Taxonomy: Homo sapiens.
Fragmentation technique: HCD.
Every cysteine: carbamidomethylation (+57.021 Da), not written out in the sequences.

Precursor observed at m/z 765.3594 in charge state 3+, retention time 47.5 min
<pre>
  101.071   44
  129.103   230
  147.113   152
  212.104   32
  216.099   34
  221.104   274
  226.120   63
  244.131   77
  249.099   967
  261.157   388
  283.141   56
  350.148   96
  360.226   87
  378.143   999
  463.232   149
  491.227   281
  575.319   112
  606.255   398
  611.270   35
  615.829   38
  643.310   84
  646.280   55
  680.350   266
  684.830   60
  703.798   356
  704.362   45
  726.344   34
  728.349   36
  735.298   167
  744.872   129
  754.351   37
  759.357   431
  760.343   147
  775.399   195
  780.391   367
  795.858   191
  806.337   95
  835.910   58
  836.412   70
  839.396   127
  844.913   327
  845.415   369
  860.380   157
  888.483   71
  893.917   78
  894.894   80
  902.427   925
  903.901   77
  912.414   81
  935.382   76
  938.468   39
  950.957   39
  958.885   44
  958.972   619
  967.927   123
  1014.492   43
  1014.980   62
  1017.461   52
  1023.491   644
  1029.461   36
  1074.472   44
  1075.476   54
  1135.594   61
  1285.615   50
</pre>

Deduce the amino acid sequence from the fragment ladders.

The precursor at m/z 765.3594, charge 3+, has a neutral mass of 2293.056 Da.

The y ladder begins at 19.018 (water plus a proton) and is read from the C-terminus:
y1 147.113: +128.095 = K
y2 261.157: +114.044 = N
y3 360.226: +99.069 = V
y5 575.319: +215.093 = a gap (could be N + T, or Q + S, in either order)
y6 704.362: +129.043 = E
y7 775.399: +71.037 = A
y8 888.483: +113.084 = L/I
Taking the last y ion from MH+ leaves 1405.58 = a stretch of undetermined residues

b ladder, starting at 1.007 for a proton, read from the N-terminus:
b2 249.099: +248.092 = a gap (could be M(+15.99) + T, in either order)
b3 378.143: +129.044 = E
b4 491.227: +113.084 = L/I
b5 606.255: +115.028 = D
b6 735.298: +129.043 = E
b7 806.337: +71.039 = A
b8 935.382: +129.045 = E

From b 935.382, y 888.483 and the neutral mass: 471.21 = a stretch of undetermined residues

Result: <248.092>ELDEAE<471.21>LAE<215.093>VNK, incomplete where a mass is shown. Read L as L or I.

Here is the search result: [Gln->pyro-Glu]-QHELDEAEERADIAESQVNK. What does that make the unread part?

[Gln->pyro-Glu]-QH accounts for the 248.092 gap (calc. 248.091).
ERAD accounts for the 471.21 gap (calc. 471.208).
SQ accounts for the 215.093 gap (calc. 215.091).
Peptide mass: 2293.046 Da (calculated).

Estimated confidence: 99%
Peak assignments: imm. Q = 101.071 | y1-18 = 129.103 | y1 = 147.113 | int(SQ) = 216.099 | a2 = 221.104 | y2-17 = 244.131 | b2 = 249.099 | y2 = 261.157 | a3 = 350.148 | y3 = 360.226 | b3 = 378.143 | a4 = 463.232 | b4 = 491.227 | y5 = 575.319 | b5 = 606.255 | y11^2+ = 615.829 | b11^2+ = 646.280 | y12^2+ = 680.350 | b12^2+ = 703.798 | y6 = 704.362 | y19^3+ = 728.349 | b6 = 735.298 | y13^2+ = 744.872 | p-18^3+ = 759.357 | b13^2+ = 760.343 | y7 = 775.399 | y14^2+ = 780.391 | b14^2+ = 795.858 | b7 = 806.337 | y15-18^2+ = 835.910 | y15-18^2+ M+1 = 836.412 | y15^2+ = 844.913 | y15^2+ M+1 = 845.415 | b15^2+ = 860.380 | y8 = 888.483 | y16-17^2+ = 893.917 | b16-18^2+ = 894.894 | y16^2+ = 902.427 | b16^2+ = 903.901 | b8 = 935.382 | y17^2+ = 958.972 | b17^2+ = 967.927 | y18-18^2+ = 1014.492 | y18-17^2+ = 1014.980 | b18^2+ = 1017.461 | y18^2+ = 1023.491